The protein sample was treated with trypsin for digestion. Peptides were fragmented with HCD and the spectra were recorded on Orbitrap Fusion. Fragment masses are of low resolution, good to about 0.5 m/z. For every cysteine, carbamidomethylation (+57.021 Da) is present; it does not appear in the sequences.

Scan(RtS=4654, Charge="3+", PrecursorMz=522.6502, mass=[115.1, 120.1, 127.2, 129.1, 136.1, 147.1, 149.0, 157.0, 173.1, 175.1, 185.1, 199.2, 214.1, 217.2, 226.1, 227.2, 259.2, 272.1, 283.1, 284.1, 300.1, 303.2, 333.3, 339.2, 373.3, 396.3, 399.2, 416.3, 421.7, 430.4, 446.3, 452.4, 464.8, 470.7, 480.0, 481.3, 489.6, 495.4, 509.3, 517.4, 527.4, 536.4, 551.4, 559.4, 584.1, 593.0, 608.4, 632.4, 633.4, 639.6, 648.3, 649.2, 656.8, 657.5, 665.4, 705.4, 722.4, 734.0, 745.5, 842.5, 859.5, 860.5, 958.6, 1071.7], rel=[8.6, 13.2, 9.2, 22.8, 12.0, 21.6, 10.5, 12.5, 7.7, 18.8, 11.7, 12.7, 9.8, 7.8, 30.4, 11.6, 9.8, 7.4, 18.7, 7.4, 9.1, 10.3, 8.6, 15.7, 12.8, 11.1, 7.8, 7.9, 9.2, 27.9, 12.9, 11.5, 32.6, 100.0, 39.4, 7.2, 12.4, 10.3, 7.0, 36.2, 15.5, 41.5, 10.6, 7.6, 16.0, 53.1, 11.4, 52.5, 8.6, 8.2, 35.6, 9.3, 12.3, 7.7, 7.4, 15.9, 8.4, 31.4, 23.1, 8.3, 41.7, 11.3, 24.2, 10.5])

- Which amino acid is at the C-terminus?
  That is arginine (R).

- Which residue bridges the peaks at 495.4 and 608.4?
  The residue matching the gap of 113.0 is leucine or isoleucine (L/I), residue mass 113.1.

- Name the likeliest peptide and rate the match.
  #1 VGPQLLVNLDTIKR - 99%

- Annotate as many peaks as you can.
  175.1 -> y1 | 303.2 -> y2 | 416.3 -> y3 | 517.4 -> y4 | 259.2 -> y4²⁺ | 632.4 -> y5 | 745.5 -> y6 | 373.3 -> y6²⁺ | 859.5 -> y7 | 430.4 -> y7²⁺ | 958.6 -> y8 | 480.0 -> y8²⁺ | 1071.7 -> y9 | 536.4 -> y9²⁺ | 593.0 -> y10²⁺ | 656.8 -> y11²⁺ | 705.4 -> y12²⁺ | 470.7 -> y12³⁺ | 734.0 -> y13²⁺ | 495.4 -> b5 | 608.4 -> b6 | 399.2 -> y3-NH3 | 842.5 -> y7-NH3 | 527.4 -> y9-H2O²⁺ | 129.1 -> a2 | 226.1 -> a3 | 157.0 -> b2 or y1-H2O | 633.4 -> y5 13C | 860.5 -> y7 13C

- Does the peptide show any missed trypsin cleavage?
  1; cleavage was missed after K13.

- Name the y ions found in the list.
  y1, y2, y3, y4, y5, y6, y7, y8, y9, y10, y11, y12 and y13.

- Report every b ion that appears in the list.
  b5 and b6.